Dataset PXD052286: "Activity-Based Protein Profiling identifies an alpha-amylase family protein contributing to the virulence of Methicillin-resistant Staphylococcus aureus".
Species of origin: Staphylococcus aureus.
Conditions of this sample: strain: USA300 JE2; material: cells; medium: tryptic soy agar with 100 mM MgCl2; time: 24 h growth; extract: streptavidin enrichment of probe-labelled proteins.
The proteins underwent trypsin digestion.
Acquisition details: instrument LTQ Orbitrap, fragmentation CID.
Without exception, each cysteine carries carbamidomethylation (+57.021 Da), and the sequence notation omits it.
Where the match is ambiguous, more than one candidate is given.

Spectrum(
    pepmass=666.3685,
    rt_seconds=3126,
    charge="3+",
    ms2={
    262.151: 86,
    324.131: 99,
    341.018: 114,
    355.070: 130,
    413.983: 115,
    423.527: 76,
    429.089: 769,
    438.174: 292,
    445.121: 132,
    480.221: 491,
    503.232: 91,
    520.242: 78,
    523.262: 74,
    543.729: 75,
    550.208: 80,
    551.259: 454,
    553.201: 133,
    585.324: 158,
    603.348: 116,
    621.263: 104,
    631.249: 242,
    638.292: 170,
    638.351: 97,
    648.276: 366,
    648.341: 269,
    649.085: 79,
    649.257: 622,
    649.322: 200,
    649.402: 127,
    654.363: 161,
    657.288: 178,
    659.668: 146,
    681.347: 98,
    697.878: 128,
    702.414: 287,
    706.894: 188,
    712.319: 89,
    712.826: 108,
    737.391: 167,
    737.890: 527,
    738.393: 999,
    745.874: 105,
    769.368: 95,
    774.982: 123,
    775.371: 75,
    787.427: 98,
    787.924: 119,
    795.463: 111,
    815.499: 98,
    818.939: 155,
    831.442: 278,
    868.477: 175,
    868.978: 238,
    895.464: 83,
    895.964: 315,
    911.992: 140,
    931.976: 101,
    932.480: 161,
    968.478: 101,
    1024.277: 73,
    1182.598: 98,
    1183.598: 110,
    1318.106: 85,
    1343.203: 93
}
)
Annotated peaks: y2 262.151, b6 585.324, y5 603.348, y6 702.414, y13++ 706.894, b8 795.463, y7 815.499, b12 1182.598, b12 iso1 1183.598
Candidate sequences:
1. ISLN[Deamidated]GVPISNDAIVELVSR, probability 0.85
Modified residues: deamidation on N4
Formula: C87H149N23O30
Matched intensity: 10%
Backbone bonds with an ion: 6 of 18
Order taken from the database: I1-V6, P7-I8, S9-A12, E15-V17, S18-R19